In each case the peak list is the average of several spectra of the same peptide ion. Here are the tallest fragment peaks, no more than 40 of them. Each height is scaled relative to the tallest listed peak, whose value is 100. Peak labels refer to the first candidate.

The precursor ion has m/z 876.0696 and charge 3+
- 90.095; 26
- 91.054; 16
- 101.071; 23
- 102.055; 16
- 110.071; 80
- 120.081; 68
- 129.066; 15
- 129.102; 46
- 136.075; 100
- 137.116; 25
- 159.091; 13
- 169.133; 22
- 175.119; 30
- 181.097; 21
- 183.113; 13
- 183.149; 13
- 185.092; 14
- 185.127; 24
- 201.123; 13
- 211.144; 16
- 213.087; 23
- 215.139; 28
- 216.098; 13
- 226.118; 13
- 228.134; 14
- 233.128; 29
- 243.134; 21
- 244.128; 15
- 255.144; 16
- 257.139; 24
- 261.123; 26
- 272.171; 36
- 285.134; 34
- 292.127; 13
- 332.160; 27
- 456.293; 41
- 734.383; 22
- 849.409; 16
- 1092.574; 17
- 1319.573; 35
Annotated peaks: {"y1": 175.119, "y2": 272.171, "y4": 456.293, "y6": 734.383, "y7": 849.409, "y11": 1319.573, "b2": 129.066, "b3": 228.134, "y2-NH3": 255.144, "a2": 101.071, "int. PYA": 332.160, "Imm-E": 102.055, "Imm-Y": 136.075}
Best hit: GAVPYAYTAN[Deamidated]LGQPDEEDYDAIPR
Posterior probability: 0.90
PTMs: deamidation on N10
Molecular formula: C116H168N28O42
Calculated monoisotopic mass: 2625.1871 Da
Protein match: Argininosuccinate synthase (argG, P0A6E4)
Protein's organism: Escherichia coli
Residues the ladder does not order: G1-A2, P4-Q13, P14-E17, Y19-D20, A21-I22

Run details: Material from Escherichia coli was analysed. The peptide ions were fragmented by HCD.